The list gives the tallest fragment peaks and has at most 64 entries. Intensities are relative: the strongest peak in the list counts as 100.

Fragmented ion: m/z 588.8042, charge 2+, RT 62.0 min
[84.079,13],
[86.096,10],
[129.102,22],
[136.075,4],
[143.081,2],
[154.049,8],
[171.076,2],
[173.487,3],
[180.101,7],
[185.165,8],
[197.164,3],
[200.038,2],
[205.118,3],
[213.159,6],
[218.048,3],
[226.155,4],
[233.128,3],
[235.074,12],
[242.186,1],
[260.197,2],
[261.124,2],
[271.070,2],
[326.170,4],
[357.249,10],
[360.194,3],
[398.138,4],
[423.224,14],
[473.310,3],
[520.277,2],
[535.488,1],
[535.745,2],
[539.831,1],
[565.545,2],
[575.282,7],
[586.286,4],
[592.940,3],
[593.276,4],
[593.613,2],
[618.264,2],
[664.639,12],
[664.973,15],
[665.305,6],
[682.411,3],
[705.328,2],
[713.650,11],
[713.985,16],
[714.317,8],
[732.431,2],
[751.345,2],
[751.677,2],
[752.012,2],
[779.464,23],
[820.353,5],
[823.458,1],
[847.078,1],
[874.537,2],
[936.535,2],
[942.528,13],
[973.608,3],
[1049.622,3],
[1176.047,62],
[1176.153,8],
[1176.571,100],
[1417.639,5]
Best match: SM[Oxidation]YPPLDPKL (very high, 99%)
Modified residues: oxidation on M2; Formula: C54H85N11O16S; Theoretical neutral mass: 1175.5896 Da; Share of listed intensity explained: 21%; Neutral mass: 1175.594 Da; Order taken from the database: S1-M2, P5-L6, K9-L10
Fragment assignments: [(779.464, "y7"), (84.079, "imm. K-NH3"), (942.528, "y8"), (235.074, "b2"), (357.249, "y3"), (86.096, "imm. L/I"), (820.353, "b7"), (136.075, "imm. Y"), (398.138, "b3"), (682.411, "y6"), (260.197, "y2"), (171.076, "b2-CH4SO"), (705.328, "b6")]
Probably co-isolated: KLIYKDLVSV, 2+, precursor 589.36. Ions: y2 205.118, b2 242.186, y7 823.458, b7 874.537, y8 936.535, b8 973.608, y9 1049.622

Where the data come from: Source species: Homo sapiens. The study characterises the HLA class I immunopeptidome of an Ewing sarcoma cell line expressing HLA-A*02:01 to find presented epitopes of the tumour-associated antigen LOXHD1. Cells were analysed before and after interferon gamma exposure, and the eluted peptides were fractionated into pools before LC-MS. Conditions of this sample: run type: fraction series; strain: SK-N-MC expressing HLA-A*02:01; material: cells; health: Ewing sarcoma; treatment: untreated; extract: HLA class I peptides (bb7.2 immunoprecipitation); fraction: 4. Data were acquired on peptides that had not been treated with a protease. Spectrometer: Orbitrap Fusion.